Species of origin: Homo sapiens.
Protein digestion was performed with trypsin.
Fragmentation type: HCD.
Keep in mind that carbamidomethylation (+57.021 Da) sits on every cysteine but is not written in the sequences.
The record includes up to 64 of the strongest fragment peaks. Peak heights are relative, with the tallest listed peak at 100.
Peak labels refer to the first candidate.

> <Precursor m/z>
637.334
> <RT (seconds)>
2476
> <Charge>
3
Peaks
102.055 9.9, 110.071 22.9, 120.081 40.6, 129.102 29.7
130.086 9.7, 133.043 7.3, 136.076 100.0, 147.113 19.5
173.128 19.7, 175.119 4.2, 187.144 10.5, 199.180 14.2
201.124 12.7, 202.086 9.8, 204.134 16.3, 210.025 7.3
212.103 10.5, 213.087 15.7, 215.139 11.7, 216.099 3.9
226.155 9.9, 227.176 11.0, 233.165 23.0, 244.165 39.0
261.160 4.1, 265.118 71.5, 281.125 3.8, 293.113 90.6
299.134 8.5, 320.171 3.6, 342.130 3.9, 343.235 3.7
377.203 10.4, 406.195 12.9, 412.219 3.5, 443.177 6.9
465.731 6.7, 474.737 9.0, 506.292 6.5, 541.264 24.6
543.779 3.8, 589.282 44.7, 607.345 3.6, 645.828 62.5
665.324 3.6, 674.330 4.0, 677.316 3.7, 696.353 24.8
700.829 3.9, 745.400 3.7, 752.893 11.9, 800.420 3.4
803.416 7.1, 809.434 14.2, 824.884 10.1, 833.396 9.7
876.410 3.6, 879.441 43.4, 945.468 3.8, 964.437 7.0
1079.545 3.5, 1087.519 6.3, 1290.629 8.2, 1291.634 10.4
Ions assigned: 136.076 is immonium Y | 293.113 is b2 | 265.118 is a2 | 645.828 is y12++ | 879.441 is y8 | 120.081 is immonium F | 129.102 is y1-H2O | 696.353 is y13++ | 173.128 is internal-SI-CO | 147.113 is y1 | 204.134 is y2 | 199.180 is internal-IL-CO | 809.434 is y15++ | 406.195 is b3 | 201.124 is internal-SI | 752.893 is y14++ | 215.139 is internal-LT | 227.176 is internal-IL | 212.103 is internal-PN | 187.144 is internal-LT-CO | 1291.634 is y12 M+1 | 226.155 is internal-PK | 102.055 is immonium E | 130.086 is y1-NH3 | 299.134 is y5++ | 1290.629 is y12 | 412.219 is internal-PNSI | 1079.545 is y10 | 800.420 is y15-H2O++
Match: YEILTPNSIPKGFMDGK (0.90)
Modifications: none
Elemental formula: C87H136N20O26S
Matched intensity: 67%
Bonds covered: 9 of 16
Protein match: Myosin-9 (MYH9, P35579)
Observed mass: 1908.980 Da
Residues whose order the peaks leave open: Y1-E2, P6-N7, S8-I9, P10-G12, F13-D15